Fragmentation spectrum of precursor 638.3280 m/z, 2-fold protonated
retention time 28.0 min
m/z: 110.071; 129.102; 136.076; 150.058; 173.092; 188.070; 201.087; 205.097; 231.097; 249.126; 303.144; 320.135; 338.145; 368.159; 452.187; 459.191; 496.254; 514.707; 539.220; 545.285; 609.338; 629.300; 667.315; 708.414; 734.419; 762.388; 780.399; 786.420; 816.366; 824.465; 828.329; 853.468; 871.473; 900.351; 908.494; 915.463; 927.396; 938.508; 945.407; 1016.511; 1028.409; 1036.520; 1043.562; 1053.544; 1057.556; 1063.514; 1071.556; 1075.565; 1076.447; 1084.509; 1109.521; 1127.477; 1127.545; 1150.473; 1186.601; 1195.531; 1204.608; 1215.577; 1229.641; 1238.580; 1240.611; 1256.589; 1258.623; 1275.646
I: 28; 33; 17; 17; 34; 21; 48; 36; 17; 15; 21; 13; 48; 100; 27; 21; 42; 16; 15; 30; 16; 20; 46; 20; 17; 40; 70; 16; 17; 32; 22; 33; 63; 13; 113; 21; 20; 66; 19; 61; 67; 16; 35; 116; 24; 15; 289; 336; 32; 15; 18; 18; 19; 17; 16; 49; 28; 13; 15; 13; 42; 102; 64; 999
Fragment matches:
| m/z | ion |
|---|---|
| 110.071 | immonium H |
| 136.076 | immonium Y |
| 173.092 | a2 |
| 201.087 | b2 |
| 205.097 | y1 |
| 320.135 | b3-H2O |
| 338.145 | b3 |
| 368.159 | y2 |
| 452.187 | b4 |
| 496.254 | y3 |
| 539.220 | b5 |
| 609.338 | y4 |
| 667.315 | b6 |
| 762.388 | b7-H2O |
| 780.399 | b7 |
| 824.465 | y6 |
| 908.494 | b8 |
| 938.508 | y7 |
| 1043.562 | a9 |
| 1053.544 | b9-H2O |
| 1057.556 | y8-H2O |
| 1071.556 | b9 |
| 1075.565 | y8 |
| 1186.601 | y9-H2O |
| 1204.608 | y9 |
| 1275.646 | parent |
Leading candidate: AEHNSKIKYW
Confidence: almost certain, 99%
Other possibilities: none found
Modifications: none
Theoretical neutral mass: 1274.6408 Da
Explained intensity: 72%
Source protein: Structural maintenance of chromosomes protein 4 (SMC4, Q9NTJ3)
Protein's organism: Homo sapiens
Precursor neutral mass: 1274.641 Da
Probable co-eluting peptide: EETEQINKHF (2+, m/z 637.80): y2 303.144, y4 545.285, y6 786.420, y7 915.463, y8 1016.511, b9 1109.521

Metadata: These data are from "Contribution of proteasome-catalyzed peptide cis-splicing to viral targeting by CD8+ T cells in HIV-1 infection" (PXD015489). The biological material was derived from Homo sapiens. Sample conditions: strain: C8166; material: T cell line cells; treatment: uninfected; extract: HLA class I-bound peptides (W6/32 immunoprecipitation). Protease: none. The experiment used Orbitrap Fusion Lumos as its mass spectrometer.